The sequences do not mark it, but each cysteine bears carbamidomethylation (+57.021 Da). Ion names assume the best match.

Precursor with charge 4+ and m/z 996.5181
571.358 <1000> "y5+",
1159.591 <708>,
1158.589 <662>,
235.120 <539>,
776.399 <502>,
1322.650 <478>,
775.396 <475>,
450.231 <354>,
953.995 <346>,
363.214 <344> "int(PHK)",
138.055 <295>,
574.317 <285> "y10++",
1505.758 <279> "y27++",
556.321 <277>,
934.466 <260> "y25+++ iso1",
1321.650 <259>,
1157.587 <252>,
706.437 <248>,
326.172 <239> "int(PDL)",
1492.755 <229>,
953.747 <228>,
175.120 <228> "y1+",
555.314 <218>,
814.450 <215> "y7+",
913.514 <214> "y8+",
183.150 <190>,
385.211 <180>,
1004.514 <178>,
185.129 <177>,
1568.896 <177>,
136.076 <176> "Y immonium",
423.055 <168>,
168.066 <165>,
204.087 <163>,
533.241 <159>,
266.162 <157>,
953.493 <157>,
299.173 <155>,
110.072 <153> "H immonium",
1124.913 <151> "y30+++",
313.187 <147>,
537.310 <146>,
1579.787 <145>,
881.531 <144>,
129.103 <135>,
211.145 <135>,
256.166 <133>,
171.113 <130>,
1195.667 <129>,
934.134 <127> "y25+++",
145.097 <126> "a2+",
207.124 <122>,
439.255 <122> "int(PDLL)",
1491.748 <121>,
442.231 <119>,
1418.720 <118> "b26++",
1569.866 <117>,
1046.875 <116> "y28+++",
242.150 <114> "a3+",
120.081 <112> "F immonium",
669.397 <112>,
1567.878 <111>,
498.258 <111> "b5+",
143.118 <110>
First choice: TAPDLLPHKPLPASAYIEDGRFDLSMPHVQDPSLVR (90%)
Modified residues: none; Calculated mass: 3982.0411 Da; Precursor error: +0.5 ppm; Matched intensity: 31%; Bonds covered: 10 of 35; Protein match: Receptor-type tyrosine-protein phosphatase F (PTPRF, P10586); Observed mass: 3982.043 Da

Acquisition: The biological source of the sample is Homo sapiens. Experimental condition: material: kidney tissue; method: LC-MS/MS, Q Exactive HF. Proteolysis was carried out with trypsin. Fragmentation type: HCD.